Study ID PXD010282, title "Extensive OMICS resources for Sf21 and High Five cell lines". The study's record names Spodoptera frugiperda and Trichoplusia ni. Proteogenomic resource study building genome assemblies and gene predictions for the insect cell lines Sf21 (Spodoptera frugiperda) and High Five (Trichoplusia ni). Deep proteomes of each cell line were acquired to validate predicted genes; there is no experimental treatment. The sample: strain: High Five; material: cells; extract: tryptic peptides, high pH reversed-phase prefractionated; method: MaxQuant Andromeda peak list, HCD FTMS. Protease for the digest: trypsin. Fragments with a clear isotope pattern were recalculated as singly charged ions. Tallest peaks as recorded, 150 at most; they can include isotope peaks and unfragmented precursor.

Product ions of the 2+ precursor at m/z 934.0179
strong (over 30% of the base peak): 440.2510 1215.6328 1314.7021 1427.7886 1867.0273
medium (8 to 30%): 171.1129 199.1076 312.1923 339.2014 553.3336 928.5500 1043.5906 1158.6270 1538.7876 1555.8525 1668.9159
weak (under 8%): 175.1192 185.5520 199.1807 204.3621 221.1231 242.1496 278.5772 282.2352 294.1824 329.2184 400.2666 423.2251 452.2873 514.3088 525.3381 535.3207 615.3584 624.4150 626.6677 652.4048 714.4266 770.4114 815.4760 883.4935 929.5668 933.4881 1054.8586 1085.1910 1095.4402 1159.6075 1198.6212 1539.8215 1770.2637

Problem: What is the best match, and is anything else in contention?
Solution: TPIQIVGDDLTVTNPKR - 99%

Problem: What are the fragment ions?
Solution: a2 = 171.11, y1 = 175.12, b2 = 199.11, int IQ = 242.15, b3-H2O = 294.18, b3 = 312.19, int PIQ = 339.20, y3 = 400.27, b4-NH3 = 423.23, b4 = 440.25, int PIQI = 452.29, y4 = 514.31, a5 = 525.34, b5-H2O = 535.32, b5 = 553.33, y5 = 615.36, b6 = 652.40, y6 = 714.43, y7 = 815.48, y16++ = 883.49, y8 = 928.55, y9 = 1043.59, y11-NH3 = 1198.62, y11 = 1215.63, y12 = 1314.70, y13 = 1427.79, y14 = 1555.85, y15 = 1668.92, precursor = 1867.03